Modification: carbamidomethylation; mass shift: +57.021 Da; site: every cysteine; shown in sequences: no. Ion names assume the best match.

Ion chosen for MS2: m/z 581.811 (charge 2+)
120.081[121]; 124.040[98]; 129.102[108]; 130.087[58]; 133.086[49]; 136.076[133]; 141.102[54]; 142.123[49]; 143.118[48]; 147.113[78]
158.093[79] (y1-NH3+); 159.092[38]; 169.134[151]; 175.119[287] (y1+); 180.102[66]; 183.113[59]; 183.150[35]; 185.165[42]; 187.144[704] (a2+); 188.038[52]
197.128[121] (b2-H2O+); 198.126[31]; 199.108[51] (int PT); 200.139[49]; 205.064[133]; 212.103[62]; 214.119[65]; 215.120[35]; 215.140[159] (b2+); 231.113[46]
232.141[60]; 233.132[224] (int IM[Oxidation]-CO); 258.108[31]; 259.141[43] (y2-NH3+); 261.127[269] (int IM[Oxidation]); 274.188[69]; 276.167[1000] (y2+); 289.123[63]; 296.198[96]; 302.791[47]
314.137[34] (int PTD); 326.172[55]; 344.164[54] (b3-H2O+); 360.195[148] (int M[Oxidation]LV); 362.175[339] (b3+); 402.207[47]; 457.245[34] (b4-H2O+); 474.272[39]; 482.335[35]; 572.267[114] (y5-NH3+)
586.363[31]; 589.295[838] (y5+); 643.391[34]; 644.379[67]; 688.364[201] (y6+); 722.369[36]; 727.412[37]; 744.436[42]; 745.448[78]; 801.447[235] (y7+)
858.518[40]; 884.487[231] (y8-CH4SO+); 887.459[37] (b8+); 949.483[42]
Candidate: TIM[Oxidation]LVPTDTR [secure]
Molecular formula: C49H87N13O17S
Calculated monoisotopic mass: 1161.6064 Da
Matched intensity: 67%
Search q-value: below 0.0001
Observed mass: 1161.607 Da

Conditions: Organisms in this study: Candida albicans and Proteus mirabilis HI4320. The sample: strain: HI4320; medium: KBM cell culture medium; treatment: none (unconditioned medium); time: 5 h. enzyme=trypsin. Acquisition instrument: Q Exactive HF.